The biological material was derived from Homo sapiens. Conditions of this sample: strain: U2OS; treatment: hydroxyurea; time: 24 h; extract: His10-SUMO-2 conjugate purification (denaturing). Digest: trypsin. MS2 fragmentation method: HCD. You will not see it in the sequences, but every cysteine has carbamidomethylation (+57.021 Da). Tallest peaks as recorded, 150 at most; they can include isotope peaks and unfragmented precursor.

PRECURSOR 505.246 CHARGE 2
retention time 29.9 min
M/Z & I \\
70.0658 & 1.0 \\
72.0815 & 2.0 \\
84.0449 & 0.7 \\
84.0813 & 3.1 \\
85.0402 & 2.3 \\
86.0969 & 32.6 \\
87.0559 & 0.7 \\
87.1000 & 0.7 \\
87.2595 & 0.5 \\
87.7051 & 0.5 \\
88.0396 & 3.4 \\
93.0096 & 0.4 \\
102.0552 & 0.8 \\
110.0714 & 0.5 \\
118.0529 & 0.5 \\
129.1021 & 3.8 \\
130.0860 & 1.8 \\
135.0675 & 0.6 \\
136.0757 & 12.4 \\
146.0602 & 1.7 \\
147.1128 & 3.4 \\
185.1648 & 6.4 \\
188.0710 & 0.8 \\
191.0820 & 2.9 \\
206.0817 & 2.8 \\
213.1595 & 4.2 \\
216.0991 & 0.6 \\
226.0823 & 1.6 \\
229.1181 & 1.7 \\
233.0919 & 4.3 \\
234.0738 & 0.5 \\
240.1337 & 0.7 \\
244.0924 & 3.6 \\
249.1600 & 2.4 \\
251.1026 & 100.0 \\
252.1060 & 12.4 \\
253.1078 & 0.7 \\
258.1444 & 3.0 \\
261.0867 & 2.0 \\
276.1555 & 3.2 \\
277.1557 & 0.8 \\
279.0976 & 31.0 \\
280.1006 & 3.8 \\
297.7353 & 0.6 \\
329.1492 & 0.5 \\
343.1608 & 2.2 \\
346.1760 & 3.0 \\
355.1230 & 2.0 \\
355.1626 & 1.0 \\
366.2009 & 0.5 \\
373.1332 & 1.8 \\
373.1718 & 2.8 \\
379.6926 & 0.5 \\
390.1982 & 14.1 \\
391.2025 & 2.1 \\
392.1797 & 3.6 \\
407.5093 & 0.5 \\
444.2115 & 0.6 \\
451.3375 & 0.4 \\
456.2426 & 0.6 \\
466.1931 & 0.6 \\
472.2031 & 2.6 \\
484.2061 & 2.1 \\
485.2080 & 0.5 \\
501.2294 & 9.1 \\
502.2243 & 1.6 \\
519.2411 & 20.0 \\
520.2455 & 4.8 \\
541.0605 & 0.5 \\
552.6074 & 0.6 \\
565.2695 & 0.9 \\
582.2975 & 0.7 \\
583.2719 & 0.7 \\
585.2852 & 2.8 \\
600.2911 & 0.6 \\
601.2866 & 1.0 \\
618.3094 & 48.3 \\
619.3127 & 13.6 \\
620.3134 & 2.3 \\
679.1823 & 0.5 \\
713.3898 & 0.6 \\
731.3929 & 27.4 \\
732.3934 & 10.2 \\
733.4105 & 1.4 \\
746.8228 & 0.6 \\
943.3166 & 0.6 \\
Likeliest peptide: DYIVENEK
Confidence in the match: 99%
Competing matches: none
Modified residues: none
Molecular formula: C44H68N10O17
Monoisotopic mass: 1008.4764 Da
Protein match: Lysine-specific demethylase 5B (KDM5B, Q9UGL1)
Residues: 286-293
Taxon: Homo sapiens
Precursor neutral mass: 1008.477 Da
Order taken from the database: D1-Y2
Assigned peaks:
- imm V, 72.0815
- imm E-H2O, 84.0449
- imm K-NH3, 84.0813
- imm L/I, 86.0969
- imm N, 87.0559
- imm L/I isotope, 87.1000
- a1, 88.0396
- imm E, 102.0552
- y1-H2O, 129.1021
- y1-NH3, 130.0860
- imm Y, 136.0757
- y1, 147.1128
- internal IV-CO, 185.1648
- internal IV, 213.1595
- internal EN-CO, 216.0991
- internal EN-H2O, 226.0823
- internal VE, 229.1181
- internal EN, 244.0924
- internal YI-CO, 249.1600
- a2, 251.1026
- a2 isotope, 252.1060
- a2 2nd isotope, 253.1078
- y2-H2O, 258.1444
- b2-H2O, 261.0867
- y2, 276.1555
- internal YI, 277.1557
- b2, 279.0976
- b2 isotope, 280.1006
- internal VEN, 343.1608
- internal ENE-H2O, 355.1230
- y6++, 366.2009
- internal ENE, 373.1332
- y3-NH3, 373.1718
- y3, 390.1982
- y3 isotope, 391.2025
- b3, 392.1797
- internal IVEN, 456.2426
- internal VENE, 472.2031
- y4-H2O, 501.2294
- y4, 519.2411
- y4 isotope, 520.2455
- y5-NH3, 601.2866
- y5, 618.3094
- y5 isotope, 619.3127
- y5 2nd isotope, 620.3134
- y6-H2O, 713.3898
- y6, 731.3929
- y6 isotope, 732.3934